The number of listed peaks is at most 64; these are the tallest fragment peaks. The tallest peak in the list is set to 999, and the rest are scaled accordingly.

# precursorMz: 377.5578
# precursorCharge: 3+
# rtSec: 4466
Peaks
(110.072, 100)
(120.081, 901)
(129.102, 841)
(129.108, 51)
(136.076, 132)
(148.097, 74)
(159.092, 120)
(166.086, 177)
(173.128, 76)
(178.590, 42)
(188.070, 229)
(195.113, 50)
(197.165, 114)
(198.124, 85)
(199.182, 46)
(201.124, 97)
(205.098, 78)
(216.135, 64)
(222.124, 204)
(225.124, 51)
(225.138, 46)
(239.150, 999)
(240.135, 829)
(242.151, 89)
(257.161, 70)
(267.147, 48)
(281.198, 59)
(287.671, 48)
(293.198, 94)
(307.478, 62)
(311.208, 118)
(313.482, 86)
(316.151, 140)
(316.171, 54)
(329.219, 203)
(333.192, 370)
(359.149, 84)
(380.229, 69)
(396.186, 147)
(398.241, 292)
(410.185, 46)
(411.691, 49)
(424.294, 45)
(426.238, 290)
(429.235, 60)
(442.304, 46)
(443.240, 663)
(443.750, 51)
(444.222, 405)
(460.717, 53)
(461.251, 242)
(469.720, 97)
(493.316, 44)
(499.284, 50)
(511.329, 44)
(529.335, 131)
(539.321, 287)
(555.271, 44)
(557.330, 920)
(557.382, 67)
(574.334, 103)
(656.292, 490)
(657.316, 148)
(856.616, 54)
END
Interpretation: KSIDLIQKW
Confidence: high
Formula: C53H87N13O14 | Mass error: +1.8 ppm | Explained intensity: 36% | Backbone bonds with an ion: 6 of 8 | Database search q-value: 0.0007 | Taxon: Homo sapiens | Precursor neutral mass: 1129.652 Da | Order not fixed by the main ion series: K1-S2, D4-L5
Fragment ions: b5 557.330, y3-18 443.240, y3-17 444.222, y2 333.192, b4-18 426.238, b5-18 539.321, y3 461.251, b3 329.219, int. SID 316.151, a5 529.335, Imm-W 159.092, b3-18 311.208, y4 574.334, b2-18 198.124, y1 205.098, b2 216.135, int. SIDL 429.235, y4^2 287.671

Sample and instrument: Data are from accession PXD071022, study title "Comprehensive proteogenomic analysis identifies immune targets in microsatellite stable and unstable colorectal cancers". Species: Homo sapiens. Experimental condition: material: primary tumor tissue (colon); clinical group: colorectal adenocarcinoma; extract: HLA class I peptides (W6/32 immunoprecipitation). The peptides under study were measured in the absence of a protease digestion step. Spectrometer: Orbitrap Ascend.